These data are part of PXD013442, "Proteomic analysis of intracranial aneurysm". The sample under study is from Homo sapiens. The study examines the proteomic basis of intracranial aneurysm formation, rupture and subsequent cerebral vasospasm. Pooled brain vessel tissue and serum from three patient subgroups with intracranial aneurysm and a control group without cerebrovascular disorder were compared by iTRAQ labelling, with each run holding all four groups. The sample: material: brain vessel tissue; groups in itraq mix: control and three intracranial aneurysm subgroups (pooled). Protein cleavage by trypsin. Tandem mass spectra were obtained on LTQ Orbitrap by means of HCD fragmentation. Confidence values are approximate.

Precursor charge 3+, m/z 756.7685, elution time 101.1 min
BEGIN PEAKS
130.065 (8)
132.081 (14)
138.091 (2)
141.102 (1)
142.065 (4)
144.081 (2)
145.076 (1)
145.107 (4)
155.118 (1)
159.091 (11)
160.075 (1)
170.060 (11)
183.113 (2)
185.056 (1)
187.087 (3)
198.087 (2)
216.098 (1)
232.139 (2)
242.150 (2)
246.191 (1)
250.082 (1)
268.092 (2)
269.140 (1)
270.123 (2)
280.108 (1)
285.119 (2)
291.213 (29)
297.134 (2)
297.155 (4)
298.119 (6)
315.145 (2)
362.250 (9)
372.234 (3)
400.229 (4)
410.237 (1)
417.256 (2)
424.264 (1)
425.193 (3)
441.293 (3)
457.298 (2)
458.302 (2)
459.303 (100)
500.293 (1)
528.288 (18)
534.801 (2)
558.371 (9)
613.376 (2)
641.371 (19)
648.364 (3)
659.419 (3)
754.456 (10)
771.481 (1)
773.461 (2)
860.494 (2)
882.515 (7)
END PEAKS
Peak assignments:
- 291.213: y1
- 362.250: y2
- 459.303: y3
- 558.371: y4
- 659.419: y5
- 773.461: y6
- 860.494: y7
- 232.139: b1
- 400.229: b3
- 528.288: b4
- 641.371: b5
- 754.456: b6
- 882.515: b7
- 441.293: y3-H2O
- 372.234: a3
- 500.293: a4
- 613.376: a5
- 198.087: internal NT-H2O
- 216.098: internal NT
- 242.150: internal QI
- 297.155: internal PAQ
- 315.145: internal QW
- 410.237: internal PAQI
- 159.091: Imm-W
First choice: [iTRAQ4plex]-SPAQILQWQVLSNTVPAK[iTRAQ4plex] (99%)
PTMs: an iTRAQ 4-plex tag on the N-terminus and an iTRAQ 4-plex tag on K18
Monoisotopic mass: 2267.2881 Da
Precursor mass error: -2.0 ppm
From protein: Kappa-casein (CSN3, P02668)
Protein positions: 90-107
Organism: Bos taurus
Measured neutral mass: 2267.284 Da